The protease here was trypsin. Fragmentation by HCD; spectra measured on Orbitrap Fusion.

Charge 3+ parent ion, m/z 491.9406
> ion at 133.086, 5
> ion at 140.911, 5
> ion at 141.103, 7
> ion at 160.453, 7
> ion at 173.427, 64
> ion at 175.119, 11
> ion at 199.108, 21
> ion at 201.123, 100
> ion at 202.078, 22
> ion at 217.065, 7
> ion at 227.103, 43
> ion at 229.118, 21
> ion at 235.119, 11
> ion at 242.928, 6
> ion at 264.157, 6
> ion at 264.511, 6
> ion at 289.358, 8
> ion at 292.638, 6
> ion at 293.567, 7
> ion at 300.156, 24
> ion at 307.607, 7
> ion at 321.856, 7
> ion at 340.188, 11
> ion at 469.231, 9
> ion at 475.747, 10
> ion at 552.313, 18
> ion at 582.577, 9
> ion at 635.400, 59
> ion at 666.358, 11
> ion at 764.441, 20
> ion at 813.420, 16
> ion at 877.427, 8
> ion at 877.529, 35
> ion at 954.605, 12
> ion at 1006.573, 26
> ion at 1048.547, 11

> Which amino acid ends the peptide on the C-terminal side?
R, that is, arginine.

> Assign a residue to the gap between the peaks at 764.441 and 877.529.
The residue mass of leucine or isoleucine (L/I) is 113.084, which matches the gap of 113.088.

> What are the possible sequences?
DIAAPELEPLHLR
ID confidence: high

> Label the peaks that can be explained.
201.123 is a2; 635.400 is y5; 227.103 is PE internal; 877.529 is y7; 1006.573 is y8; 300.156 is b3; 199.108 is PE-CO internal; 229.118 is b2; 764.441 is y6; 552.313 is y9(2+); 340.188 is PEL internal; 175.119 is y1; 469.231 is PELE internal

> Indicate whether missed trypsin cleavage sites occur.
No, none.